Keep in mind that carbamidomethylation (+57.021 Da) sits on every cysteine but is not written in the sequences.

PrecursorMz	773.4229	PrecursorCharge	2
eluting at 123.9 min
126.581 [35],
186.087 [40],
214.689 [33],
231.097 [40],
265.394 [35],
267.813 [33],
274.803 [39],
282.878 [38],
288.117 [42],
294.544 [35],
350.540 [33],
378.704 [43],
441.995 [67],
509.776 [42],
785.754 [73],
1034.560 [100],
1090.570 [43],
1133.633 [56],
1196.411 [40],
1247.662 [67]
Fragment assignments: 186.09 [b2] | 1034.56 [y9] | 1133.63 [y10] | 1247.66 [y11]
Proposed sequence: ANINVENAFLTLAR [0.90]
Modifications: none; Calculated monoisotopic mass: 1544.8311 Da; Protein match: small monomeric GTPase (RAB8A, A0A671VIY7); Protein positions: 169-182; Precursor neutral mass: 1544.831 Da

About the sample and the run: Sample: Sparus aurata. The sample: material: skin mucus; treatment: hypoxia. The proteins were cleaved with trypsin. The measurements were made on Q Exactive.